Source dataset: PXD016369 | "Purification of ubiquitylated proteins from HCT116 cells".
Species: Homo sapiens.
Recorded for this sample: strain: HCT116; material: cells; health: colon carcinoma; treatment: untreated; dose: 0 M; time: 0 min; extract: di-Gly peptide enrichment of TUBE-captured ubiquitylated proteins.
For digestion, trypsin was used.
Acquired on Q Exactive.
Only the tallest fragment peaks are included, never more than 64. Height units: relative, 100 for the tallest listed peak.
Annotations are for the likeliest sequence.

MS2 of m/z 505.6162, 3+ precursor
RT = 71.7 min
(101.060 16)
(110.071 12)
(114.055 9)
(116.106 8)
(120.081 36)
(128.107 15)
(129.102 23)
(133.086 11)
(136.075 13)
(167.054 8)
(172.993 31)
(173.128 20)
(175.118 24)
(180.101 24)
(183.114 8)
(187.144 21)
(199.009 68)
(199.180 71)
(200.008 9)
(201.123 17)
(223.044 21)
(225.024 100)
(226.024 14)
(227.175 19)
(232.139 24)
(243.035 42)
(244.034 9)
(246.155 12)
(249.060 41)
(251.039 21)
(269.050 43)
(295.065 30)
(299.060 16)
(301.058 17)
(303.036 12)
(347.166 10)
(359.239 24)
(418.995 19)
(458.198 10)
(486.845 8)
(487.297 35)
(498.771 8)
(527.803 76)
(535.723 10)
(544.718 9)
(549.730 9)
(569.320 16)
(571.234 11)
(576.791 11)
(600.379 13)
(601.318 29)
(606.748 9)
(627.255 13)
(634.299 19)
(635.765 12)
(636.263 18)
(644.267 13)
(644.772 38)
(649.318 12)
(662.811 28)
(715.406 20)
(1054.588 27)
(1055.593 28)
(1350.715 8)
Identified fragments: {"175.118": "y1", "246.155": "y2", "359.239": "y3", "487.297": "y4", "600.379": "y5", "715.406": "y6", "1054.588": "y8", "527.803": "y8++", "601.318": "y9++", "201.123": "b2", "569.320": "y9-CH4SO++", "183.114": "b2-H2O", "173.128": "a2", "1055.593": "y8 iso1"}
Assignment: VTIM(+15.99)PK(+114.04)DIQLAR
Confidence in the match: very high
Modifications: oxidation on M4 and a diglycine remnant of ubiquitin on K6; Chemical formula: C65H115N19O20S; Monoisotopic mass: 1513.8286 Da; Precursor mass error: -1.2 ppm; Matched intensity: 25%; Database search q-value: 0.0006; Order taken from the database: V1-T2, P5-K6